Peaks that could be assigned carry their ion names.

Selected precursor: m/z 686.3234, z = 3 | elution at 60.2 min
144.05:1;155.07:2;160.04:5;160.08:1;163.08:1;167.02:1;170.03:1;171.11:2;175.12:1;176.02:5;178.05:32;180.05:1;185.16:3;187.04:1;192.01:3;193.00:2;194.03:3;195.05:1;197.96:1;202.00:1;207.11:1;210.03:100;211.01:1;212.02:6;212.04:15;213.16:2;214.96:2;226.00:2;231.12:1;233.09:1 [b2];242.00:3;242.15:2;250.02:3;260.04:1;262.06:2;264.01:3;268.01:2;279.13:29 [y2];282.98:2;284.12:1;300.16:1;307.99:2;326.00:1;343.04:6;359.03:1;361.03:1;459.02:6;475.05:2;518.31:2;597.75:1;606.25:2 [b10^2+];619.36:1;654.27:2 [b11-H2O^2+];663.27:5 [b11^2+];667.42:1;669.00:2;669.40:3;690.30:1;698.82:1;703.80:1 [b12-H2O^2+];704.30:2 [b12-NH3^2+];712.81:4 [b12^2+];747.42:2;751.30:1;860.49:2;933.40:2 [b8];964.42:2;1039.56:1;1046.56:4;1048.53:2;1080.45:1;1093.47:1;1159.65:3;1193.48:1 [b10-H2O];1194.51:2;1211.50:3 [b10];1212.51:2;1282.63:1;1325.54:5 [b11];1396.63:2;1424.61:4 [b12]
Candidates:
* MTEVNRSDYDNVIGALPY 75%

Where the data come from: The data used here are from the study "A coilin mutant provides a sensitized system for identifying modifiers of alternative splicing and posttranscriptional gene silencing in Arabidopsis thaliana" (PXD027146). Material from Arabidopsis thaliana was analysed. Enzyme used for proteolysis: trypsin. Mass spectrometer: Q Exactive. Fragmentation method: HCD.